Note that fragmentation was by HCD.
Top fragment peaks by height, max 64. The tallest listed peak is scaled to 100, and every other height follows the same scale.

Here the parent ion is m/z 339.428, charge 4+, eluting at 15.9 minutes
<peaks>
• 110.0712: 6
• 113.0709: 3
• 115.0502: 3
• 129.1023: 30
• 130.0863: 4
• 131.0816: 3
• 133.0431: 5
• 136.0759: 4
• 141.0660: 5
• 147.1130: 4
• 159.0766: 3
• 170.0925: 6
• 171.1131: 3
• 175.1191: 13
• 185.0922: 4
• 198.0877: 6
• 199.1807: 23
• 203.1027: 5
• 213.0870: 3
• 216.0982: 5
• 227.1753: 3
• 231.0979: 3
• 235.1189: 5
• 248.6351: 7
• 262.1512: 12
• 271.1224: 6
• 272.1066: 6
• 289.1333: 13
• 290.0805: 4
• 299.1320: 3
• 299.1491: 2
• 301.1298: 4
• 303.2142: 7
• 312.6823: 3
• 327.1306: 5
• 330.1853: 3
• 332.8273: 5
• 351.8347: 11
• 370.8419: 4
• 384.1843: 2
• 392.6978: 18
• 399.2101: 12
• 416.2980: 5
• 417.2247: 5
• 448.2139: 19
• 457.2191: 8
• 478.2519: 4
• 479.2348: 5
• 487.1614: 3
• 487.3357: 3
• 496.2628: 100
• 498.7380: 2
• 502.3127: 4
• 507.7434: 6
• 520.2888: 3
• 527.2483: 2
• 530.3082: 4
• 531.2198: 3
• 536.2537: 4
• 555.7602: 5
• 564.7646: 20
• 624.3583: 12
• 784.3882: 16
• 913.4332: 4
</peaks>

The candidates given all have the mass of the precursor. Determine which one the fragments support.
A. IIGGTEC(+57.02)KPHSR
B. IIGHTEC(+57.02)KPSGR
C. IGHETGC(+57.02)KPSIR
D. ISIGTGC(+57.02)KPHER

A fits best.

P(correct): 99%
Interpreted peaks:
496.2628: y4+
199.1807: a2+
564.7646: y10++
448.2139: y7-H2O++
392.6978: y6++
784.3882: y6+
289.1333: int(C(+57.02)K)
175.1191: y1+
624.3583: y5+
262.1512: y2+
399.2101: y3+
457.2191: y7++
248.6351: y4++
110.0712: imm H
198.0877: int(GGT-H2O)
507.7434: y8++
555.7602: y10-H2O++
216.0982: int(GGT)
203.1027: int(TE-CO)
479.2348: y4-NH3+
133.0431: imm C(cam)
235.1189: int(PH)
141.0660: int(GT-H2O)
536.2537: y9++
913.4332: y7+
290.0805: int(EC(+57.02))
478.2519: y4-H2O+
312.6823: y5++
131.0816: int(GT-CO)
231.0979: int(TE)
159.0766: int(GT)
171.1131: int(IG)
213.0870: int(TE-H2O)
115.0502: int(GG)
227.1753: b2+
498.7380: y8-H2O++
527.2483: y9-H2O++
384.1843: y6-NH3++